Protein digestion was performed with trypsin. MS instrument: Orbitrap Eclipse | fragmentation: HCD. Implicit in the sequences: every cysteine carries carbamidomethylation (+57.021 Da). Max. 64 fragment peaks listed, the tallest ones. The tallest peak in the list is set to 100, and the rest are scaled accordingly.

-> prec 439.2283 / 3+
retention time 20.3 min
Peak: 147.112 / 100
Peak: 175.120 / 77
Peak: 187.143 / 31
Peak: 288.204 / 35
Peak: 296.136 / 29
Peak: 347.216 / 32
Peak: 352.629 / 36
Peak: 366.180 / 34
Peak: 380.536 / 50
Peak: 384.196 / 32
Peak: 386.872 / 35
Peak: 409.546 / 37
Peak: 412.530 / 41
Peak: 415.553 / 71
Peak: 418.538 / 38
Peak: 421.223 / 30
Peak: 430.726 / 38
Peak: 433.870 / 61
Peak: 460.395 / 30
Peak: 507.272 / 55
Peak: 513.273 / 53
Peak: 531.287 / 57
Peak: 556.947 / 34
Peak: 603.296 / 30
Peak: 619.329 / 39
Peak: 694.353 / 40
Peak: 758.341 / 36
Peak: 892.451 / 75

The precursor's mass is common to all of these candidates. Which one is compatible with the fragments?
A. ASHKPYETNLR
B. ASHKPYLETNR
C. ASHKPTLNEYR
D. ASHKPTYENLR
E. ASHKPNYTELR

Chosen: D (ASHKPTYENLR).

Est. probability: 0.99
Annotated peaks: 175.120: y1, 288.204: y2, 296.136: b3, 384.196: b7-H2O++, 415.553: y10+++, 513.273: y4-H2O, 531.287: y4, 694.353: y5, 892.451: y7